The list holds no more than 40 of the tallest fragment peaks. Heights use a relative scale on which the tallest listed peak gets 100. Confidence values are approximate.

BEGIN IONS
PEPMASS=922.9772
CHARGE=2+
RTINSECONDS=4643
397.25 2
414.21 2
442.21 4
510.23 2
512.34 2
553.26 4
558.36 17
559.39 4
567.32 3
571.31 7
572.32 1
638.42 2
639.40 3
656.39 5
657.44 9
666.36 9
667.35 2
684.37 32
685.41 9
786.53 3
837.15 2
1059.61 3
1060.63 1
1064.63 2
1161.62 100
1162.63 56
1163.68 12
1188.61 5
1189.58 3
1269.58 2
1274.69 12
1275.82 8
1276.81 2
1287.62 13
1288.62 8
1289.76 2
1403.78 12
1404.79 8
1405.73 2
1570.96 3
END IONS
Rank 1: GDLGVEIPFMEVPSVQK (99%)
PTMs: none; Calculated monoisotopic mass: 1843.9390 Da; Error: +0.5 ppm; Protein: Pyruvate kinase (SAMN02745229_03024, A0A1M6ASV9); Protein positions: 243-259; Species: Butyrivibrio fibrisolvens
Fragment matches: b5 at 442.21, b6-H2O at 553.26, y5 at 558.36, y5 13C at 559.39, b6 at 571.31, b6 13C at 572.32, y6-H2O at 639.40, a7 at 656.39, y6 at 657.44, b7-H2O at 666.36, b7 at 684.37, b7 13C at 685.41, y7 at 786.53, y15²⁺ at 837.15, b10 at 1059.61, b10 13C at 1060.63, y10 at 1161.62, y10 13C at 1162.63, b11 at 1188.61, b11 13C at 1189.58, b12-H2O at 1269.58, y11 at 1274.69, y11 13C at 1275.82, b12 at 1287.62, b12 13C at 1288.62, y12 at 1403.78, y12 13C at 1404.79, b15 at 1570.96

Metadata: The sample: medium: YCFA medium. The digesting enzyme was trypsin. Spectra were acquired by CID fragmentation. Fragment m/z values are accurate only to about 0.5.